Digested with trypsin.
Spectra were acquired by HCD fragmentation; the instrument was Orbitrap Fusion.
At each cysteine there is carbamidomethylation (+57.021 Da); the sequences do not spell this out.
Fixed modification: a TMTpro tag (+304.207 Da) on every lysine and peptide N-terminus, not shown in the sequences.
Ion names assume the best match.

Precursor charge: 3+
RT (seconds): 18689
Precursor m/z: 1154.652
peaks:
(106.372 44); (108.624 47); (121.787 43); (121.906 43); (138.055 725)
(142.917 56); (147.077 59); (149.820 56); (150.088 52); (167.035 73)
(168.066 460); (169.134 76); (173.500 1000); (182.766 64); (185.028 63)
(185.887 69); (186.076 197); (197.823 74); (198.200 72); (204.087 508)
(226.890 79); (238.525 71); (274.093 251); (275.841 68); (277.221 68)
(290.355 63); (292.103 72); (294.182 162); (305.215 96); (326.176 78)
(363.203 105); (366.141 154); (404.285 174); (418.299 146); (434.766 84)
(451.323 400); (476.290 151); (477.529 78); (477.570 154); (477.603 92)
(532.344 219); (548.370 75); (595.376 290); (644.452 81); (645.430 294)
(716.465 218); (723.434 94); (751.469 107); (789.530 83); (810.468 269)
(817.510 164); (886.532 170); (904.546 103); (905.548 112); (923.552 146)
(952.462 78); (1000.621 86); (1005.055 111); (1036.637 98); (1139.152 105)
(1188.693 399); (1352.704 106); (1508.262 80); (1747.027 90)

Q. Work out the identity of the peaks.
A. 451.32 y1 +K, 595.38 y3 +GS, 723.43 y4 +Q, 810.47 y5 +S, 923.55 y6 +L, 1036.64 y7 +I, 404.29 b1 +V, 532.34 b2 +Q, 645.43 b3 +L, 716.47 b4 +A, 817.51 b5 +T, 904.55 b6 +S, 1188.69 b9 +IGN, 905.55 y6-H2O, 886.53 b6-H2O, 294.18 internal-PPV, 305.22 cleaved tag

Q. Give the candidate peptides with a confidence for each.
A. VQLATSIGNPPVSLLQQCTNILSQGSK
Match confidence: 0.99
Could also be: none found